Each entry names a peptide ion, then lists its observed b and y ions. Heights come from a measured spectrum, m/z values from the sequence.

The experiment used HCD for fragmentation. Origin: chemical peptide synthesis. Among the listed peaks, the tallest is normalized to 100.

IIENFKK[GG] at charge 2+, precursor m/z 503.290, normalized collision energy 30
227.18 : 36 (b(2))
261.16 : 21 (y(1))
389.25 : 29 (y(2))
390.21 : 5 (y(5)(2+))
446.75 : 16 (y(6)(2+))
536.32 : 13 (y(3))
650.36 : 28 (y(4))
745.42 : 9 (b(6))
779.40 : 100 (y(5))
892.49 : 38 (y(6))

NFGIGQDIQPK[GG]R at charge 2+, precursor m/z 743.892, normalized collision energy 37
175.12 : 85 (y(1))
262.12 : 82 (b(2))
319.14 : 63 (b(3))
417.26 : 3 (y(2))
432.22 : 3 (b(4))
489.25 : 2 (b(5))
514.31 : 74 (y(3))
642.37 : 27 (y(4))
732.33 : 2 (b(7))
755.45 : 49 (y(5))
870.48 : 32 (y(6))
998.54 : 16 (y(7))
1055.56 : 100 (y(8))
1168.64 : 12 (y(9))
1225.66 : 35 (y(10))

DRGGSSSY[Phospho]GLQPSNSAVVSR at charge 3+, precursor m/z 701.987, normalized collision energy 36
175.12 : 7 (y(1))
262.15 : 7 (y(2))
272.14 : 2 (b(2))
361.22 : 9 (y(3))
386.18 : 4 (b(4))
458.75 : 18 (y(9)(2+))
460.29 : 9 (y(4))
473.21 : 5 (b(5))
474.17 : 4 (b(9)(2+))
531.32 : 9 (y(5))
560.24 : 6 (b(6))
618.36 : 12 (y(6))
647.27 : 8 (b(7))
732.40 : 16 (y(7))
819.43 : 24 (y(8))
890.30 : 5 (b(8))
916.48 : 100 (y(9))
947.33 : 47 (b(9))
1044.54 : 5 (y(10))
1060.41 : 18 (b(10))
1188.47 : 19 (b(11))

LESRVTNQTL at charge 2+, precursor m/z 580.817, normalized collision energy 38
132.10 : 29 (y(1))
233.15 : 41 (y(2))
243.13 : 31 (b(2))
330.17 : 2 (b(3))
343.70 : 2 (b(6)(2+))
400.72 : 7 (b(7)(2+))
464.75 : 5 (b(8)(2+))
475.25 : 10 (y(4))
486.27 : 37 (b(4))
585.34 : 13 (b(5))
686.38 : 53 (b(6))
800.43 : 100 (b(7))
831.47 : 2 (y(7))
918.50 : 30 (y(8))
928.48 : 47 (b(8))
1029.53 : 10 (b(9))
1047.54 : 11 (y(9))

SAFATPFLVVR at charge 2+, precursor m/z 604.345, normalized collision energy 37
159.08 : 10 (b(2))
175.12 : 11 (y(1))
274.19 : 4 (y(2))
306.14 : 20 (b(3))
365.73 : 9 (y(6)(2+))
373.26 : 6 (y(3))
377.18 : 4 (b(4))
416.26 : 2 (y(7)(2+))
478.23 : 1 (b(5))
486.34 : 10 (y(4))
633.41 : 13 (y(5))
730.46 : 100 (y(6))
831.51 : 30 (y(7))
902.55 : 34 (y(8))
1049.61 : 11 (y(9))

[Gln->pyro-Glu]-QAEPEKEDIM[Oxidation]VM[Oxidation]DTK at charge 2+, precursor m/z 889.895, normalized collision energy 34
147.11 : 24 (y(1))
183.08 : 9 (b(2))
248.16 : 100 (y(2))
312.12 : 7 (b(3))
363.19 : 26 (y(3))
409.17 : 13 (b(4))
510.22 : 30 (y(4))
512.24 : 1 (b(9)(2+))
538.21 : 7 (b(5))
585.75 : 5 (b(10)(2+))
609.29 : 15 (y(5))
621.29 : 10 (y(10)(2+))
666.31 : 5 (b(6))
685.81 : 1 (y(11)(2+))
734.34 : 23 (y(12)(2+))
756.33 : 9 (y(6))
795.35 : 24 (b(7))
869.41 : 7 (y(7))
910.38 : 32 (b(8))
984.44 : 10 (y(8))
1023.46 : 13 (b(9))
1113.48 : 14 (y(9))
1170.50 : 5 (b(10))
1241.58 : 11 (y(10))
1269.57 : 3 (b(11))
1467.67 : 8 (y(12))
1531.63 : 3 (b(13))

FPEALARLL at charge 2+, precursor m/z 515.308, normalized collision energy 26
245.13 : 11 (b(2))
245.19 : 1 (y(2))
374.17 : 6 (b(3))
393.22 : 2 (b(7)(2+))
401.29 : 3 (y(3))
441.77 : 100 (y(8)(2+))
445.21 : 5 (b(4))
449.76 : 5 (b(8)(2+))
472.32 : 11 (y(4))
558.29 : 2 (b(5))
585.41 : 12 (y(5))
656.45 : 21 (y(6))
785.49 : 31 (y(7))
882.54 : 8 (y(8))

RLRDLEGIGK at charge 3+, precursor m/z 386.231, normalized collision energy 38
147.11 : 21 (y(1))
204.13 : 26 (y(2))
213.65 : 10 (b(3)(2+))
270.19 : 6 (b(2))
271.16 : 89 (b(4)(2+))
317.22 : 2 (y(3))
327.71 : 10 (b(5)(2+))
374.24 : 4 (y(4))
392.23 : 64 (b(6)(2+))
420.74 : 100 (b(7)(2+))
426.29 : 3 (b(3))
477.28 : 4 (b(8)(2+))
503.28 : 1 (y(5))
505.79 : 4 (b(9)(2+))
541.32 : 2 (b(4))
783.45 : 2 (b(6))
840.47 : 9 (b(7))

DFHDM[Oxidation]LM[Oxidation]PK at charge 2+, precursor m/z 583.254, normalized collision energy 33
147.11 : 21 (y(1))
244.17 : 100 (y(2))
263.10 : 4 (b(2))
391.20 : 11 (y(3))
400.16 : 39 (b(3))
452.21 : 75 (y(7)(2+))
504.29 : 7 (y(4))
515.19 : 22 (b(4))
525.74 : 14 (y(8)(2+))
651.32 : 10 (y(5))
662.22 : 23 (b(5))
766.35 : 33 (y(6))
903.41 : 9 (y(7))
922.34 : 12 (b(7))

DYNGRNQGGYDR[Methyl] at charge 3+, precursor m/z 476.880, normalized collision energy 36
189.13 : 42 (y(1))
279.10 : 5 (b(2))
304.16 : 10 (y(2))
467.22 : 6 (y(3))
518.75 : 35 (y(9)(2+))
524.25 : 13 (y(4))
575.77 : 100 (y(10)(2+))
581.27 : 34 (y(5))
657.30 : 2 (y(11)(2+))
709.33 : 2 (y(6))
823.37 : 10 (y(7))
848.36 : 2 (b(7))
962.41 : 12 (b(9))

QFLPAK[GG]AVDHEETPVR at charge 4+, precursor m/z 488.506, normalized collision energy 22
175.12 : 2 (y(1))
186.12 : 4 (y(3)(2+))
276.13 : 5 (b(2))
371.24 : 8 (y(3))
389.22 : 11 (b(3))
400.23 : 6 (b(6)(2+))
434.22 : 5 (y(7)(2+))
435.75 : 1 (b(7)(2+))
450.90 : 2 (b(11)(3+))
465.57 : 30 (y(11)(3+))
472.29 : 6 (y(4))
486.27 : 3 (b(4))
491.73 : 18 (y(8)(2+))
521.60 : 84 (y(13)(3+))
541.27 : 40 (y(9)(2+))
557.31 : 8 (b(5))
559.30 : 15 (y(14)(3+))
576.79 : 100 (y(10)(2+))
601.33 : 6 (y(5))
608.32 : 4 (y(15)(3+))
697.85 : 6 (y(11)(2+))
730.37 : 4 (y(6))
733.37 : 4 (y(12)(2+))
781.90 : 10 (y(13)(2+))

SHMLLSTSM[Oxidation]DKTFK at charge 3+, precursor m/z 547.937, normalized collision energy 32
147.11 : 26 (y(1))
225.10 : 100 (b(2))
294.18 : 4 (y(2))
356.14 : 42 (b(3))
393.20 : 3 (y(6)(2+))
395.23 : 10 (y(3))
436.71 : 9 (y(7)(2+))
469.22 : 36 (b(4))
487.24 : 10 (y(8)(2+))
523.32 : 12 (y(4))
530.75 : 16 (y(9)(2+))
582.31 : 25 (b(5))
587.29 : 9 (y(10)(2+))
638.35 : 21 (y(5))
643.84 : 12 (y(11)(2+))
669.34 : 12 (b(6))
709.36 : 19 (y(12)(2+))
785.39 : 15 (y(6))
872.42 : 16 (y(7))
973.47 : 10 (y(8))
1060.50 : 22 (y(9))
1173.58 : 8 (y(10))

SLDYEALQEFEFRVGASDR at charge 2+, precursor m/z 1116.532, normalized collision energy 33
175.12 : 51 (y(1))
201.12 : 6 (b(2))
290.15 : 2 (y(2))
316.15 : 20 (b(3))
377.18 : 3 (y(3))
479.21 : 3 (b(4))
505.24 : 10 (y(5))
592.30 : 10 (y(10)(2+))
604.30 : 9 (y(6))
608.26 : 6 (b(5))
656.82 : 2 (y(11)(2+))
679.29 : 8 (b(6))
720.85 : 5 (y(12)(2+))
777.39 : 3 (y(13)(2+))
792.38 : 4 (b(7))
812.91 : 29 (y(14)(2+))
877.43 : 3 (y(15)(2+))
907.47 : 5 (y(8))
958.96 : 100 (y(16)(2+))
1016.47 : 5 (y(17)(2+))
1049.48 : 4 (b(9))
1183.59 : 3 (y(10))
1628.76 : 4 (b(13))